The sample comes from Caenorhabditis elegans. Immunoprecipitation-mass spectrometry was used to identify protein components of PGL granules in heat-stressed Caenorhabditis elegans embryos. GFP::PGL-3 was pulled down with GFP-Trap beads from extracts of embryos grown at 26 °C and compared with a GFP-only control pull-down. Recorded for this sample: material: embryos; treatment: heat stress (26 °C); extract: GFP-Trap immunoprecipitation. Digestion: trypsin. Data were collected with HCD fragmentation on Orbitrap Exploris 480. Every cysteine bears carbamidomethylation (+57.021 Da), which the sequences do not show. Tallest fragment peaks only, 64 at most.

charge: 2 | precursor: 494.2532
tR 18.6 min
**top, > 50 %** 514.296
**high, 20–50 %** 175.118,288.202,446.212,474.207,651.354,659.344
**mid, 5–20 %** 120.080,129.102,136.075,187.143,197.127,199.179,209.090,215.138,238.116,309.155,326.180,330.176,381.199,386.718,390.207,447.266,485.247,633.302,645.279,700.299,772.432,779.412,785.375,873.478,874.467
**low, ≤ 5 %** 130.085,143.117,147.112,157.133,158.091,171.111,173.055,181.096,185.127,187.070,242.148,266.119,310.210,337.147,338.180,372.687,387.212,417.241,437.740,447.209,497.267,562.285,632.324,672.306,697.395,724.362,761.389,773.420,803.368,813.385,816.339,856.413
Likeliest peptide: [-17.0265]-QPGAHPELR, probability 0.99
PTMs: cyclisation to pyroglutamate on the N-terminus | Chemical formula: C43H66N14O13 | Mass error: -1.5 ppm | Backbone bonds with an ion: 6 of 8 | Protein: B box-type domain-containing protein (nhl-2, Q19818) | Protein positions: 225-233
Annotated peaks:
* 514.296 = y4+
* 446.212 = a5+
* 474.207 = b5+
* 288.202 = y2+
* 175.118 = y1+
* 651.354 = y5+
* 326.180 = y5++
* 209.090 = b2+
* 700.299 = b7+
* 485.247 = prec-H2O++
* 309.155 = a4+
* 779.412 = y7+
* 238.116 = a3+
* 390.207 = y7++
* 181.096 = a2+
* 158.091 = y1-NH3+
* 497.267 = y4-NH3+
* 813.385 = b8+
* 417.241 = y3+
* 672.306 = a7+
* 337.147 = b4+